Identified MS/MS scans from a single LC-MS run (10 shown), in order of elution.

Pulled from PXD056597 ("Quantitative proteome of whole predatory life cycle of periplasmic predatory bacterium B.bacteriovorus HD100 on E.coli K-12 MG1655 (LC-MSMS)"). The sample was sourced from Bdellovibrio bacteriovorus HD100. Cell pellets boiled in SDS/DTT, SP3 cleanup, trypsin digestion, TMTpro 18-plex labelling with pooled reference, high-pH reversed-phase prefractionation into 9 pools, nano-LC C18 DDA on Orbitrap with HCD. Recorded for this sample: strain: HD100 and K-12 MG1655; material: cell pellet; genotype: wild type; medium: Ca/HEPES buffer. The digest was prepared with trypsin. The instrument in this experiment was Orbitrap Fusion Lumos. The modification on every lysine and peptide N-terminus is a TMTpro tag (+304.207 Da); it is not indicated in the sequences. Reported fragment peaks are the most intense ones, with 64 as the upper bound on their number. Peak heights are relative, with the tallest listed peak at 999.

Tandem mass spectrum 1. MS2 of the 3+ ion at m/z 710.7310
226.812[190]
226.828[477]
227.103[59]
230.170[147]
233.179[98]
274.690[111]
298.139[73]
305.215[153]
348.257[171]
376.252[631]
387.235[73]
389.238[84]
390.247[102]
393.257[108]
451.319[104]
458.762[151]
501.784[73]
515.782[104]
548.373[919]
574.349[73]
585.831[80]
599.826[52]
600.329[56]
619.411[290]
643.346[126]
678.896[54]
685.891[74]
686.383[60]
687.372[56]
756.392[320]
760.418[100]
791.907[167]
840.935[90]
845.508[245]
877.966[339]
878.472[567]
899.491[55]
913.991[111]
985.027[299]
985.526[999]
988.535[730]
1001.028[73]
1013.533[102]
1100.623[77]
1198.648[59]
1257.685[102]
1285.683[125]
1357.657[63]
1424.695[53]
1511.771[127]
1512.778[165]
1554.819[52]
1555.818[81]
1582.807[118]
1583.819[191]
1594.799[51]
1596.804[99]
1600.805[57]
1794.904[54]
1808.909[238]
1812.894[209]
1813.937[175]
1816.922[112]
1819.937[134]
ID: APTGERNPASPEAPK
Posterior probability: 99%
Monoisotopic mass: 2129.1726 Da
Matched intensity: 54%
Backbone bonds with an ion: 10 of 14
Protein: FecR protein domain-containing protein (Bd2405, Q6MKI5)
Assignments: y1 = 451.319 | y2 = 548.373 | y2 2+ = 274.690 | y3 = 619.411 | y5 = 845.508 | y8 = 1100.623 | y10 2+ = 685.891 | y14 2+ = 877.966 | b1 = 376.252 | b3 = 574.349 | b5 = 760.418 | b6 2+ = 458.762 | b7 2+ = 515.782 | b9 = 1198.648 | b9 2+ = 599.826 | b10 = 1285.683 | b10 2+ = 643.346 | b12 = 1511.771 | b12 2+ = 756.392 | b13 = 1582.807 | b13 2+ = 791.907 | b6-NH3 = 899.491 | b7-NH3 = 1013.533 | a1 = 348.257 | a10 = 1257.685 | a13 = 1554.819 | int(PE) = 227.103 | int(PEA) = 298.139 | whole tag = 305.215 | b9 2+ 13C = 600.329 | y14 2+ 13C = 878.472 | b12 13C = 1512.778 | a13 13C = 1555.818 | b13 13C = 1583.819

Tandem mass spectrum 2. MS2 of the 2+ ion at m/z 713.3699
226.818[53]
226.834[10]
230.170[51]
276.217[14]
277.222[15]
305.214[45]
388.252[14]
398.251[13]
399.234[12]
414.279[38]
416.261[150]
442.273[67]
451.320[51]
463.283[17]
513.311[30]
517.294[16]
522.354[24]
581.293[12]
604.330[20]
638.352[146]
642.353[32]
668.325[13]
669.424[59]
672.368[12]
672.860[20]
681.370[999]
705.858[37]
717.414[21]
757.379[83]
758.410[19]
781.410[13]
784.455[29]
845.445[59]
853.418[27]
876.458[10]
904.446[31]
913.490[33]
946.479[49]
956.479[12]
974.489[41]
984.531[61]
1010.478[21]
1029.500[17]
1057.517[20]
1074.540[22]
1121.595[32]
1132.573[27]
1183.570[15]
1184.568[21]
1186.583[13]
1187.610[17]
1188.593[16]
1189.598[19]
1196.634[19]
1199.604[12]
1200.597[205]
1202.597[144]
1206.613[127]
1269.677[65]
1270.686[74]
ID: M(ox)ESINDQIR
Posterior probability: 90%
Monoisotopic mass: 1424.7254 Da
Matched intensity: 46%
Backbone bonds with an ion: 5 of 8
Protein: Uncharacterized protein (Bd0161, Q6MRC7)
Assignments: y3 = 416.261 | y6 = 758.410 | y7 = 845.445 | y8 = 974.489 | b2 = 581.293 | b3 = 668.325 | b4 = 781.410 | b6 = 1010.478 | y3-H2O = 398.251 | y3-NH3 = 399.234 | y8-H2O = 956.479 | b2-CH4SO = 517.294 | b3-CH4SO = 604.330 | b4-CH4SO = 717.414 | b6-CH4SO = 946.479 | b7-CH4SO = 1074.540 | parent-CH4SO 2+ = 681.370 | whole tag = 305.214
Probably mixed in: HAEDFAK [z=2] - y1 = 451.320 | b2 = 513.311 | y2 = 522.354 | b3 = 642.353 | y3 = 669.424 | b4 = 757.379 | y4 = 784.455 | b5 = 904.446 | y5 = 913.490 | y6 = 984.531

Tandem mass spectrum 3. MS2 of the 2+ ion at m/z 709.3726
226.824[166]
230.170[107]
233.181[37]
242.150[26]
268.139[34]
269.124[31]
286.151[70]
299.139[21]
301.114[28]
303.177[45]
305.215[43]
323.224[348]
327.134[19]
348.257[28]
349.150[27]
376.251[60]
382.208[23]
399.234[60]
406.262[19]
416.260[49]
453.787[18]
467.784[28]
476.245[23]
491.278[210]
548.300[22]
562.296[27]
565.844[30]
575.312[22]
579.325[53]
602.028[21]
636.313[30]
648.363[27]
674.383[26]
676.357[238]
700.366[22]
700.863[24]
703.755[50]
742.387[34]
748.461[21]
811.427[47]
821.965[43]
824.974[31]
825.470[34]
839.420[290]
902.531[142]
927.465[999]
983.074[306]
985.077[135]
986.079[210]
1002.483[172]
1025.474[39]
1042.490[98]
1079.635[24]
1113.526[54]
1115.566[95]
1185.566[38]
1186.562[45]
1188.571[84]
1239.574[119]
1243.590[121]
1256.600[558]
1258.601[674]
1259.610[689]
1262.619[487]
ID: ADGQYYLQR
Posterior probability: 99%
Monoisotopic mass: 1416.7322 Da
Matched intensity: 36%
Backbone bonds with an ion: 7 of 8
Protein: Similar to cell wall-associated protein wapA (Bd0109, Q6MRH5)
Assignments: y2 = 303.177 | y3 = 416.260 | y4 = 579.325 | y5 = 742.387 | y7 = 927.465 | y8 = 1042.490 | b1 = 376.251 | b2 = 491.278 | b3 = 548.300 | b4 = 676.357 | b5 = 839.420 | b6 = 1002.483 | b7 = 1115.566 | y2-NH3 = 286.151 | y3-NH3 = 399.234 | y4-NH3 = 562.296 | y8-NH3 = 1025.474 | a1 = 348.257 | a4 = 648.363 | a5 = 811.427 | parent-H2O 2+ = 700.366 | parent-NH3 2+ = 700.863 | int(DGQ) = 301.114 | int(GQY) = 349.150 | whole tag = 305.215

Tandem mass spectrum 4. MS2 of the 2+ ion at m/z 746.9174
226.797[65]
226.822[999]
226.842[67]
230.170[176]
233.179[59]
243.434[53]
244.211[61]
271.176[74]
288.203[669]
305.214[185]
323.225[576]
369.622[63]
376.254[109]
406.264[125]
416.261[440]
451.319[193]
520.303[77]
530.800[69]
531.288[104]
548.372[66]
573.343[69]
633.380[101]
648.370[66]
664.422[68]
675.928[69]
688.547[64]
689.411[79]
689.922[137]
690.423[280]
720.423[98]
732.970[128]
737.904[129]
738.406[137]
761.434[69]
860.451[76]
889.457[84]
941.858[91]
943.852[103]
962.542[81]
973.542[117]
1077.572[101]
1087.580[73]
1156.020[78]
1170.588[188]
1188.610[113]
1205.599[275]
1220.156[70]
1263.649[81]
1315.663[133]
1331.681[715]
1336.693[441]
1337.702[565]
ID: TNLSIEDQLR
Posterior probability: 99%
Monoisotopic mass: 1491.8218 Da
Matched intensity: 30%
Backbone bonds with an ion: 7 of 9
Protein: Glutamate-ammonia-ligase adenylyltransferase (glnE, Q6MRB3)
Assignments: y2 = 288.203 | y3 = 416.261 | y4 = 531.288 | y7 = 860.451 | y8 = 973.542 | y9 = 1087.580 | b1 = 406.264 | b2 = 520.303 | b3 = 633.380 | b4 = 720.423 | b6 = 962.542 | b7 = 1077.572 | y2-NH3 = 271.176 | b8-NH3 = 1188.610 | parent-H2O 2+ = 737.904 | parent-NH3 2+ = 738.406 | whole tag = 305.214

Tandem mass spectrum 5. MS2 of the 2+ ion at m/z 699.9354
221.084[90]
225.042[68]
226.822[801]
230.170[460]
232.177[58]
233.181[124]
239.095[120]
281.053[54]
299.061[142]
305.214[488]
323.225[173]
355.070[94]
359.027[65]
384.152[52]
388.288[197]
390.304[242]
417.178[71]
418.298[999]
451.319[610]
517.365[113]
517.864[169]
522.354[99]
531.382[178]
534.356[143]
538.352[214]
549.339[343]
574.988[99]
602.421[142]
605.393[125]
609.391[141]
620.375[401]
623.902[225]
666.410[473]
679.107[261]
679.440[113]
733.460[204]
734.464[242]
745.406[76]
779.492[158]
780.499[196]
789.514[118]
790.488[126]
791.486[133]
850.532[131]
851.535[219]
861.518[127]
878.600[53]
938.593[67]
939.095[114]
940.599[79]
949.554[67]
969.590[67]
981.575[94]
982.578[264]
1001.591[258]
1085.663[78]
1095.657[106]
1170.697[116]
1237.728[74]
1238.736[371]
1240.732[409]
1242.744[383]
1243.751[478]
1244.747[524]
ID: LMALGASK
Posterior probability: 99%
Monoisotopic mass: 1397.8562 Da
Matched intensity: 35%
Backbone bonds with an ion: 7 of 7
Protein: Isopentenyl-diphosphate delta-isomerase (fni, Q6MMK2)
Assignments: y1 = 451.319 | y2 = 538.352 | y3 = 609.391 | y4 = 666.410 | y5 = 779.492 | y6 = 850.532 | y7 = 981.575 | b1 = 418.298 | b2 = 549.339 | b3 = 620.375 | b4 = 733.460 | b5 = 790.488 | b6 = 861.518 | a1 = 390.304 | whole tag = 305.214

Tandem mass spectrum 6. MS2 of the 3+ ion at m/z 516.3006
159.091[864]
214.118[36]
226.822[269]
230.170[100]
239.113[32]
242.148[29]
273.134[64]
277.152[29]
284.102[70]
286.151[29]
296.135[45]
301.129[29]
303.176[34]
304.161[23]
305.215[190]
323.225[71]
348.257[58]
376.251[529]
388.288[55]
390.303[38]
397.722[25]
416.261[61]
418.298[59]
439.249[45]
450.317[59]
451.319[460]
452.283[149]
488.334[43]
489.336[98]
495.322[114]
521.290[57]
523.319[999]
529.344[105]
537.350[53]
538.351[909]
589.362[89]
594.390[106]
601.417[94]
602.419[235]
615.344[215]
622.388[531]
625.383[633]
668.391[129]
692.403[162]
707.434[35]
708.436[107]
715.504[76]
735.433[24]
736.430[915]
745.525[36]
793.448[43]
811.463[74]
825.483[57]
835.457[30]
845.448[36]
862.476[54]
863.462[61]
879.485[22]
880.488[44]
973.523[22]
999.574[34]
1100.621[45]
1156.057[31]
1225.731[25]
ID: AFVNWSSK
Posterior probability: 99%
Monoisotopic mass: 1545.8801 Da
Matched intensity: 68%
Backbone bonds with an ion: 7 of 7
Protein: Uncharacterized protein (Bd2696, Q6MJS3)
Assignments: y1 = 451.319 | y2 = 538.351 | y3 = 625.383 | y4 = 811.463 | b1 = 376.251 | b2 = 523.319 | b3 = 622.388 | b4 = 736.430 | y4-H2O = 793.448 | y4-NH3 2+ = 397.722 | a1 = 348.257 | a2 = 495.322 | a3 = 594.390 | a4 = 708.436 | int(VN) = 214.118 | int(NW-CO) = 273.134 | int(NW) = 301.129 | W immonium = 159.091 | whole tag = 305.215
Probably mixed in: FYPLHTGHIYLIQR [z=4] - y2 = 303.176 | y3 = 416.261 | y4 = 529.344 | b2 = 615.344 | y5 = 692.403 | b4 = 825.483 | y8 = 999.574 | y9 = 1100.621

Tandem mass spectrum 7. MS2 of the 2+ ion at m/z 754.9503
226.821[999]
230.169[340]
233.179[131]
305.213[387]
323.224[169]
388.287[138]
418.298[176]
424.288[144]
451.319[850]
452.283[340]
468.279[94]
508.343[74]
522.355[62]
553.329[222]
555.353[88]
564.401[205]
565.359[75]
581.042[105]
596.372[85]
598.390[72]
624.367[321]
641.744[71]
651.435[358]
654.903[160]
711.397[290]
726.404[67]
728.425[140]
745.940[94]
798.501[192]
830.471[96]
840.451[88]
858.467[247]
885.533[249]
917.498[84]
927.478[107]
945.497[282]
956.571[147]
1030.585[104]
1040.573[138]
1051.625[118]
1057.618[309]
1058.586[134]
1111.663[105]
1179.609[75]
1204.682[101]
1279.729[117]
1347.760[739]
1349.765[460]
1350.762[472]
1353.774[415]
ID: FTASFSIK
Posterior probability: 99%
Monoisotopic mass: 1507.8896 Da
Matched intensity: 50%
Backbone bonds with an ion: 7 of 7
Protein: PilZ domain-containing protein (Bd2880, Q6MJA1)
Assignments: y1 = 451.319 | y2 = 564.401 | y3 = 651.435 | y4 = 798.501 | y5 = 885.533 | y6 = 956.571 | y7 = 1057.618 | b1 = 452.283 | b2 = 553.329 | b3 = 624.367 | b4 = 711.397 | b5 = 858.467 | b6 = 945.497 | b7 = 1058.586 | b5-H2O = 840.451 | b6-H2O = 927.478 | b7-H2O = 1040.573 | a1 = 424.288 | a3 = 596.372 | a5 = 830.471 | a6 = 917.498 | a7 = 1030.585 | parent-H2O 2+ = 745.940 | whole tag = 305.213

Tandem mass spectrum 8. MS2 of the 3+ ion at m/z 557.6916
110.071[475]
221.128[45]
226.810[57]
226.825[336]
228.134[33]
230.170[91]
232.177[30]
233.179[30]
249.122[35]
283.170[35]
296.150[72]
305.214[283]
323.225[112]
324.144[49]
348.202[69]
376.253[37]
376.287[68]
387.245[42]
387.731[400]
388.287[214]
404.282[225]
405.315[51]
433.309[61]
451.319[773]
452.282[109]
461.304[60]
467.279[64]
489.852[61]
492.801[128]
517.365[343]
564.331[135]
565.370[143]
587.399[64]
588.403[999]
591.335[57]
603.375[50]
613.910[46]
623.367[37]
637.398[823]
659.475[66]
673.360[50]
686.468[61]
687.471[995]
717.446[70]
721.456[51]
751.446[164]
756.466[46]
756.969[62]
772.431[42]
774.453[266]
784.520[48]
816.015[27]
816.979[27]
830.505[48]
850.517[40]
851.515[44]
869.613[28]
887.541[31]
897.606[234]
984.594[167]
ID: VLAVPLHWK
Posterior probability: 99%
Monoisotopic mass: 1670.0529 Da
Matched intensity: 71%
Backbone bonds with an ion: 8 of 8
Protein: NtrC family transcriptional regulator (Bd1891, Q6MLW2)
Assignments: y1 = 451.319 | y2 = 637.398 | y3 = 774.453 | y3 2+ = 387.731 | y4 = 887.541 | y5 = 984.594 | y5 2+ = 492.801 | b1 = 404.282 | b2 = 517.365 | b3 = 588.403 | b4 = 687.471 | b5 = 784.520 | b6 = 897.606 | y1-H2O = 433.309 | a1 = 376.287 | a4 = 659.475 | a6 = 869.613 | int(HW-CO) = 296.150 | int(HW) = 324.144 | int(PLH) = 348.202 | H immonium = 110.071 | whole tag = 305.214

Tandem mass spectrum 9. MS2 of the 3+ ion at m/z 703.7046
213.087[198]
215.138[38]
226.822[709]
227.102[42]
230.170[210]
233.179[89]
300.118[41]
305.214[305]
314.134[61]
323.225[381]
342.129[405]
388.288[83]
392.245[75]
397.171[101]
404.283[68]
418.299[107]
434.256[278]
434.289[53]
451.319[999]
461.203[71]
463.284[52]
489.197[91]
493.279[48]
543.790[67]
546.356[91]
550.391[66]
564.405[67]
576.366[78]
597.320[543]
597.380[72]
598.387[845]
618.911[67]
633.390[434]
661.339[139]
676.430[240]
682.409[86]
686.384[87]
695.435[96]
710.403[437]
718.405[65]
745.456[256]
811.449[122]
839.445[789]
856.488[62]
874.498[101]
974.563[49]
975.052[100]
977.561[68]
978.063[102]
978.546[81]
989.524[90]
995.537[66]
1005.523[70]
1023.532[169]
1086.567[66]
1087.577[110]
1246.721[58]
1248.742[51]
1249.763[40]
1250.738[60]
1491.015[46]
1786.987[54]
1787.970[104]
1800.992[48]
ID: EYIEPSPDEFFK
Posterior probability: 99%
Monoisotopic mass: 2108.0963 Da
Matched intensity: 59%
Backbone bonds with an ion: 10 of 11
Protein: Uncharacterized protein (Bd2681, Q6MJT7)
Assignments: y1 = 451.319 | y2 = 598.387 | y3 = 745.456 | y4 = 874.498 | y5 = 989.524 | y6 = 1086.567 | y6 2+ = 543.790 | b1 = 434.256 | b2 = 597.320 | b3 = 710.403 | b4 = 839.445 | b6 = 1023.532 | y1-NH3 = 434.289 | y4-H2O = 856.488 | b6-H2O = 1005.523 | a3 = 682.409 | a4 = 811.449 | a6 = 995.537 | int(PD) = 213.087 | int(EP) = 227.102 | int(SPD) = 300.118 | int(EPS) = 314.134 | int(PDE) = 342.129 | int(PSPD) = 397.171 | int(PDEF) = 489.197 | whole tag = 305.214

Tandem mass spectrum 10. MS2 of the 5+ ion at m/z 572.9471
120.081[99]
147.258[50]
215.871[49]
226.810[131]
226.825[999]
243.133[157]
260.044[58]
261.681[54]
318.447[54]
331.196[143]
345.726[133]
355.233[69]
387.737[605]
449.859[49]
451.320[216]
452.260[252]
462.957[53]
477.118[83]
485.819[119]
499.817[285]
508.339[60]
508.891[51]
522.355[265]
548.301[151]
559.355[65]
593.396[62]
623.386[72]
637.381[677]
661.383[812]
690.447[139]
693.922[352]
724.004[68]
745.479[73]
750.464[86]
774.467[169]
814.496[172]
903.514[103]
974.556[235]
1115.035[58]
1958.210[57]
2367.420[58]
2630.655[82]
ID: KGGFFQLLQLLETSPAAK
Posterior probability: 99%
Monoisotopic mass: 2859.7044 Da
Matched intensity: 35%
Backbone bonds with an ion: 9 of 17
Protein: Flagellar motor switch protein FliG C-terminal domain-containing protein (B9G79_14110, A0A1Z3NB04)
Assignments: y1 = 451.320 | y2 = 522.355 | y2 2+ = 261.681 | y3 = 593.396 | y4 = 690.447 | y4 2+ = 345.726 | b4 2+ = 499.817 | b6 2+ = 637.381 | b7 2+ = 693.922 | b8 2+ = 750.464 | b9 2+ = 814.496 | int(QLL) = 355.233 | F immonium = 120.081